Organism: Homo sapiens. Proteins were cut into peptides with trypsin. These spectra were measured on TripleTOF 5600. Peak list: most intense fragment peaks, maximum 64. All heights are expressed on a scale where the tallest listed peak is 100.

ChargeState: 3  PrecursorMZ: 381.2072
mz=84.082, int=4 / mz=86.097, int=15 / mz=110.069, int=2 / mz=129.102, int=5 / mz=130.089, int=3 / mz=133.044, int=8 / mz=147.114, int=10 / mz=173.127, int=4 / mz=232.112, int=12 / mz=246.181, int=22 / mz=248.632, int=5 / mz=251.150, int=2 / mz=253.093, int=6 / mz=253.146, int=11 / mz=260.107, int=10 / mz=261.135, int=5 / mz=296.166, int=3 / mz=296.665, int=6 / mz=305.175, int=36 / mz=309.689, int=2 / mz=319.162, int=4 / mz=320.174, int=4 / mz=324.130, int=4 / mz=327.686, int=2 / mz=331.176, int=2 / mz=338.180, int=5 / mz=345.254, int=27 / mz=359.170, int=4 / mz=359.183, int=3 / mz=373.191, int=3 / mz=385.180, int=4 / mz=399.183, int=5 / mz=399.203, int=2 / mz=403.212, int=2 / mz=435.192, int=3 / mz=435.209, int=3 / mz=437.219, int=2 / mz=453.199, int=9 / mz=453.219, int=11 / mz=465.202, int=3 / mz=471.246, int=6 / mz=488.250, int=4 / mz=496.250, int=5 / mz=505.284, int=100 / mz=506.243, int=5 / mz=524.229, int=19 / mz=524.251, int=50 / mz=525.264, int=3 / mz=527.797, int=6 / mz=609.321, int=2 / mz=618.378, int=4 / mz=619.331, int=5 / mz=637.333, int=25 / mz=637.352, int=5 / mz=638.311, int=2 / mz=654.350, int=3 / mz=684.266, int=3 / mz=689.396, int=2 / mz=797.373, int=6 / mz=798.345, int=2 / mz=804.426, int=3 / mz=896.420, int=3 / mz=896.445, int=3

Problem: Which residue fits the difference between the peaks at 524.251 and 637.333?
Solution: The peaks are 113.082 apart, matching leucine or isoleucine (L/I) with residue mass 113.084.

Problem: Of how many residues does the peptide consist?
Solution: 10 residues long.

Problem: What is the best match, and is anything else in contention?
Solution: {"SLHDALC[+57.0215]VVK": "99%"}

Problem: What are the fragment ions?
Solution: immonium K-17 (84.082); immonium L/I (86.097); immonium H (110.069); y1-18 (129.102); y1-17 (130.089); immonium C(cam) (133.044); y1 (147.114); y3(2+) (173.127); C[+57.0215]V-28 internal (232.112); y2 (246.181); LH internal (251.150); HD internal (253.093); y4(2+) (253.146); C[+57.0215]V internal (260.107); y5(2+) (309.689); b3-18 (320.174); HDA internal (324.130); b3 (338.180); y3 (345.254); LC[+57.0215]V internal (373.191); b7(2+) (399.183); b4-18 (435.192); LHDA internal (437.219); y8(2+) (471.246); y4-17 (488.250); a5 (496.250); y4 (505.284); b5-18 (506.243); b5 (524.251); y9(2+) (527.797); b6-18 (619.331); b6 (637.333); y6 (689.396); b7 (797.373); y7 (804.426); b8 (896.420)

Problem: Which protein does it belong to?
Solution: T-complex protein 1 subunit alpha (TCP1, P17987), residues 391 to 400.

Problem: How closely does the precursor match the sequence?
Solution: That is an error of +3.2 ppm, since the calculated m/z is 381.2060.